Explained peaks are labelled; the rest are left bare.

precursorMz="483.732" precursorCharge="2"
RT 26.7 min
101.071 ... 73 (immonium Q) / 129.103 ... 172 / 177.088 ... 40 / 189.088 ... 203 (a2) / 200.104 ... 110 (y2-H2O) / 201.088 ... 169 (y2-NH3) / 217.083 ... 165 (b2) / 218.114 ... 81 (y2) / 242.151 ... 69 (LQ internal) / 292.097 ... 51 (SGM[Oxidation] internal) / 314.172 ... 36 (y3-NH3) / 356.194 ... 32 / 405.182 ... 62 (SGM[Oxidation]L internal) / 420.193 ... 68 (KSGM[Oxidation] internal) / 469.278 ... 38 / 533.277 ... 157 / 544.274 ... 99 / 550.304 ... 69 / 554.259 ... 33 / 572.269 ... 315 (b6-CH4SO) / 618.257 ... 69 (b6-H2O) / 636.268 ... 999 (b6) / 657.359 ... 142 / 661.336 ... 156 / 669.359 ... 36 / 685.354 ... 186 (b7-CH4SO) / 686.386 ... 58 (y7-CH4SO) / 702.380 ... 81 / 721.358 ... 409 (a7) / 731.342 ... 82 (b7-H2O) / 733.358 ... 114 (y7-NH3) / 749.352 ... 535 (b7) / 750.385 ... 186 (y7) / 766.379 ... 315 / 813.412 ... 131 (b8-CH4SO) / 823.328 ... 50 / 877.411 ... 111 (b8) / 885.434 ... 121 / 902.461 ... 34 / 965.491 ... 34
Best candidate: SEKSGM[Oxidation]LQA (99%)
Explained intensity: 73%
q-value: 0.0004
Precursor neutral mass: 965.449 Da
Stretches of unproven order: S1-E2, K3-M6

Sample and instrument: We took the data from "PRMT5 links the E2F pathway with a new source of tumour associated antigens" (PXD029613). The material is from Homo sapiens. Experimental condition: strain: HCT116; material: colon cancer cells. The experiment did not involve protease digestion of the sample. Data were collected on Orbitrap Fusion Lumos.